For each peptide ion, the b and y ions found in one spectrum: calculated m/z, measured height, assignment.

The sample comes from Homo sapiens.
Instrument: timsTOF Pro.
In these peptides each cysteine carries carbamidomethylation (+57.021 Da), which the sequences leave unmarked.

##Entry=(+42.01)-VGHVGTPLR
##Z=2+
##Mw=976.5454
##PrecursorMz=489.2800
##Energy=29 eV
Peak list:
- (288.203 21.5%) <y2>
- (336.167 69.9%) <b3>
- (385.256 89.3%) <y3>
- (593.304 86.0%) <b6>
- (642.393 100.0%) <y6>
- (690.357 25.8%) <b7>
- (779.452 60.2%) <y7>
- (803.441 64.5%) <b8>

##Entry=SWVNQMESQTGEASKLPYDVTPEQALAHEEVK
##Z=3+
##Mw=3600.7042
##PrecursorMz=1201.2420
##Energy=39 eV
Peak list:
- (246.181 96.0%) <y2>
- (274.119 62.6%) <b2>
- (375.224 100.0%) <y3>
- (504.266 32.0%) <y4>
- (615.289 76.0%) <b5>
- (625.822 26.7%) <y11²⁺>
- (641.325 33.3%) <y5>
- (676.346 42.7%) <y12²⁺>
- (712.362 18.7%) <y6>
- (725.880 50.7%) <y13²⁺>
- (783.394 45.3%) <y14²⁺>
- (888.915 60.0%) <b16²⁺>
- (896.484 14.7%) <y8>
- (913.452 90.7%) <y16²⁺>
- (1076.486 33.3%) <b19²⁺>
- (1113.076 28.0%) <y20²⁺>
- (1176.544 33.3%) <b21²⁺>
- (1250.638 16.0%) <y11>
- (1351.685 64.0%) <y12>
- (1450.754 33.3%) <y13>

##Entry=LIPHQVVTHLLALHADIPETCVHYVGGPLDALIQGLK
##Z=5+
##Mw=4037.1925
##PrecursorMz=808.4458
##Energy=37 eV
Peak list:
- (227.175 52.9%) <b2>
- (260.197 60.0%) <y2>
- (317.218 84.7%) <y3>
- (429.258 52.9%) <y8²⁺>
- (445.277 60.0%) <y4>
- (461.287 52.9%) <b4>
- (513.298 24.7%) <b9²⁺>
- (558.361 100.0%) <y5>
- (562.837 12.9%) <y11²⁺>
- (569.840 69.4%) <b10²⁺>
- (626.382 28.2%) <b11²⁺>
- (671.445 27.1%) <y6>
- (688.414 23.5%) <b6>
- (742.482 64.7%) <y7>
- (786.972 78.8%) <b14²⁺>
- (787.482 71.8%) <b7>
- (790.943 49.4%) <y15²⁺>
- (822.491 12.9%) <b15²⁺>
- (840.478 55.3%) <y16²⁺>
- (857.509 55.3%) <y8>
- (880.004 84.7%) <b16²⁺>
- (888.530 29.4%) <b8>
- (920.493 30.6%) <y17²⁺>
- (936.546 49.4%) <b17²⁺>
- (970.593 23.5%) <y9>
- (1025.589 11.8%) <b9>
- (1035.538 52.9%) <y19²⁺>
- (1049.594 43.5%) <b19²⁺>
- (1084.064 32.9%) <y20²⁺>
- (1124.667 12.9%) <y11>
- (1140.606 51.8%) <y21²⁺>
- (1181.689 28.2%) <y12>
- (1198.120 36.5%) <y22²⁺>
- (1229.667 12.9%) <b22²⁺>
- (1280.757 11.8%) <y13>

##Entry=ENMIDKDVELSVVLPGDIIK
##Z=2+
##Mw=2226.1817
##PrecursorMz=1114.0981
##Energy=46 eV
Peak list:
- (244.093 100.0%) <b2>
- (373.281 21.1%) <y3>
- (488.217 38.6%) <b4>
- (488.308 47.4%) <y4>
- (642.382 49.1%) <y6>
- (846.366 40.4%) <b7>
- (953.603 17.5%) <y9>
- (1074.477 17.5%) <b9>
- (1274.593 73.7%) <b11>
- (1373.662 84.2%) <b12>

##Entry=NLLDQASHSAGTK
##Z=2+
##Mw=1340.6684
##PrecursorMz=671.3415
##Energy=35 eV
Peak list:
- (228.134 66.1%) <b2>
- (248.160 27.0%) <y2>
- (305.182 35.6%) <y3>
- (341.218 38.3%) <b3>
- (376.219 31.3%) <y4>
- (456.245 100.0%) <b4>
- (463.251 31.3%) <y5>
- (600.310 47.8%) <y6>
- (655.341 33.0%) <b6>
- (687.342 37.4%) <y7>
- (742.373 19.1%) <b7>
- (758.379 45.2%) <y8>
- (886.438 32.2%) <y9>
- (1001.465 46.1%) <y10>
- (1037.501 29.6%) <b10>
- (1114.549 31.3%) <y11>

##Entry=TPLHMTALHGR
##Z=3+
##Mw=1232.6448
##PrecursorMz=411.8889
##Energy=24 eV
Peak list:
- (232.140 36.6%) <y2>
- (241.645 96.2%) <y4²⁺>
- (312.192 47.3%) <b3>
- (327.688 88.5%) <y6²⁺>
- (341.173 41.2%) <b6²⁺>
- (369.199 100.0%) <y3>
- (393.208 26.7%) <y7²⁺>
- (449.251 34.4%) <b4>
- (461.737 64.9%) <y8²⁺>
- (482.283 55.0%) <y4>
- (518.279 64.1%) <y9²⁺>
- (530.274 32.8%) <b10²⁺>
- (553.320 29.8%) <y5>
- (566.806 27.5%) <y10²⁺>
- (580.291 19.1%) <b5>
- (654.368 58.8%) <y6>
- (681.339 24.4%) <b6>
- (785.409 7.6%) <y7>
- (922.468 19.1%) <y8>

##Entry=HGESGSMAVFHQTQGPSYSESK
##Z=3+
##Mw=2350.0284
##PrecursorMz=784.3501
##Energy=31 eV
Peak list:
- (234.145 64.6%) <y2>
- (324.130 56.9%) <b3>
- (428.685 41.5%) <b9²⁺>
- (450.219 36.9%) <y4>
- (570.748 52.3%) <b11²⁺>
- (634.777 87.7%) <b12²⁺>
- (685.301 16.9%) <b13²⁺>
- (686.256 67.7%) <b7>
- (748.344 72.3%) <y13²⁺>
- (757.293 100.0%) <b8>
- (777.841 44.6%) <b15²⁺>
- (797.368 40.0%) <y7>
- (854.389 64.6%) <y8>
- (856.362 72.3%) <b9>
- (869.884 60.0%) <b17²⁺>
- (994.931 43.1%) <b19²⁺>
- (1014.460 70.8%) <y19²⁺>
- (1059.453 69.2%) <b20²⁺>
- (1083.495 32.3%) <y10>
- (1107.492 75.4%) <y21²⁺>
- (1140.489 15.4%) <b11>
- (1211.554 15.4%) <y11>

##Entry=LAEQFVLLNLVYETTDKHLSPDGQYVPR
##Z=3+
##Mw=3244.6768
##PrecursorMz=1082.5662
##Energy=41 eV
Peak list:
- (272.172 35.0%) <y2>
- (314.171 9.7%) <b3>
- (442.230 49.5%) <b4>
- (589.298 85.4%) <b5>
- (634.823 66.0%) <y11²⁺>
- (688.366 50.5%) <b6>
- (698.870 79.6%) <y12²⁺>
- (719.383 48.5%) <y6>
- (756.384 47.6%) <y13²⁺>
- (801.451 63.1%) <b7>
- (806.908 25.2%) <y14²⁺>
- (834.410 63.1%) <y7>
- (857.431 72.8%) <y15²⁺>
- (914.535 25.2%) <b8>
- (921.953 10.7%) <y16²⁺>
- (931.463 48.5%) <y8>
- (1003.484 31.1%) <y17²⁺>
- (1018.495 53.4%) <y9>
- (1028.578 21.4%) <b9>
- (1053.019 45.6%) <y18²⁺>
- (1058.060 21.4%) <b18²⁺>
- (1109.561 39.8%) <y19²⁺>
- (1114.602 56.3%) <b19²⁺>
- (1131.579 9.7%) <y10>
- (1141.662 21.4%) <b10>
- (1158.118 75.7%) <b20²⁺>
- (1166.582 63.1%) <y20²⁺>
- (1223.124 65.0%) <y21²⁺>
- (1264.158 51.5%) <b22²⁺>
- (1268.638 46.6%) <y11>
- (1279.666 100.0%) <y22²⁺>
- (1329.200 11.7%) <y23²⁺>
- (1356.698 24.3%) <b24²⁺>
- (1402.734 43.7%) <y24²⁺>
- (1403.793 36.9%) <b12>
- (1466.764 9.7%) <y25²⁺>
- (1487.763 25.2%) <b26²⁺>
- (1566.804 27.2%) <y27²⁺>

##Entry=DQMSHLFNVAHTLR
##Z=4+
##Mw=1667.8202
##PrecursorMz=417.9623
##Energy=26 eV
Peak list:
- (263.658 28.1%) <y4²⁺>
- (288.203 15.0%) <y2>
- (299.177 48.1%) <y5²⁺>
- (348.711 28.1%) <y6²⁺>
- (356.658 33.1%) <b6²⁺>
- (389.251 73.7%) <y3>
- (479.267 31.2%) <y8²⁺>
- (526.310 60.0%) <y4>
- (535.809 35.6%) <y9²⁺>
- (597.347 100.0%) <y5>
- (696.415 25.0%) <y6>
- (712.308 15.0%) <b6>
- (810.458 6.9%) <y7>
- (957.526 22.5%) <y8>

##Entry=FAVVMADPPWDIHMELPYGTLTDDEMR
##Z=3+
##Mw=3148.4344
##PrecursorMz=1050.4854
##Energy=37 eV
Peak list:
- (219.113 81.5%) <b2>
- (306.159 95.4%) <y2>
- (318.181 47.2%) <b3>
- (417.250 47.2%) <b4>
- (435.202 9.3%) <y3>
- (548.290 98.1%) <b5>
- (550.229 43.5%) <y4>
- (619.327 100.0%) <b6>
- (649.290 19.4%) <y11²⁺>
- (705.832 11.1%) <y12²⁺>
- (734.354 48.1%) <b7>
- (766.304 39.8%) <y6>
- (831.407 12.0%) <b8>
- (904.403 43.5%) <y15²⁺>
- (926.942 45.4%) <b16²⁺>
- (1160.025 13.0%) <y19²⁺>
- (1208.551 82.4%) <y20²⁺>
- (1266.064 65.7%) <y21²⁺>
- (1297.573 10.2%) <y11>
- (1300.614 40.7%) <b23²⁺>
- (1301.583 51.9%) <y22²⁺>
- (1367.103 53.7%) <y23²⁺>
- (1416.638 10.2%) <y24²⁺>
- (1466.172 10.2%) <y25²⁺>

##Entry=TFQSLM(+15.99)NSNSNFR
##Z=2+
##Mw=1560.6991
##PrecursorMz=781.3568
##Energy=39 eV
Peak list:
- (249.123 53.8%) <b2>
- (377.182 100.0%) <b3>
- (464.214 33.3%) <b4>
- (1098.500 49.5%) <y9>
- (1185.532 40.9%) <y10>
- (1240.526 10.8%) <b11>
- (1313.590 33.3%) <y11>
- (1387.595 32.3%) <b12>

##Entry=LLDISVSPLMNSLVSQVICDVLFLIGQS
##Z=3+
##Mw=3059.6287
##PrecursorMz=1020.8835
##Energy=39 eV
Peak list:
- (291.130 58.0%) <y3>
- (342.202 35.2%) <b3>
- (404.214 100.0%) <y4>
- (517.298 33.0%) <y5>
- (542.318 11.4%) <b5>
- (641.387 78.4%) <b6>
- (664.366 45.5%) <y6>
- (728.419 39.8%) <b7>
- (991.546 53.4%) <y9>